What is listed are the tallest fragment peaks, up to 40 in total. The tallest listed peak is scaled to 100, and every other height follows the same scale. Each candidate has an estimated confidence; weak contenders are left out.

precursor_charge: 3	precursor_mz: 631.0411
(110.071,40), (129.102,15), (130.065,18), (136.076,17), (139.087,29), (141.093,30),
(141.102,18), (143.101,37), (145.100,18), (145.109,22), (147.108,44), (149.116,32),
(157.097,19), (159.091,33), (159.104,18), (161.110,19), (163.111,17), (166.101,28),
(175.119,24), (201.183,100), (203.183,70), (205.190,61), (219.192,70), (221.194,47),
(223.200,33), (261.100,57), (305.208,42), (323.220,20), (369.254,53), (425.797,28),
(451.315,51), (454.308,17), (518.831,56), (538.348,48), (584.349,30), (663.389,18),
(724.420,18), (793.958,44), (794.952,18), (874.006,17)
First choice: (itraq8)-K(itraq8)LGEMWSK(itraq8) [probable]
PTMs: an iTRAQ 8-plex tag on the N-terminus, an iTRAQ 8-plex tag on K1 and an iTRAQ 8-plex tag on K8; Precursor error: -7.9 ppm; Matched intensity: 27%; Cleavages seen: 7 of 7; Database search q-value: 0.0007; Observed mass: 1890.101 Da
Ion assignments:
159.091: immonium W
305.208: tag ion
369.254: b1++
425.797: b2++
451.315: y1
454.308: b3++
518.831: b4++
538.348: y2
584.349: b5++
724.420: y3

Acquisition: Enzymatic digestion was performed using trypsin. The data come from Q Exactive.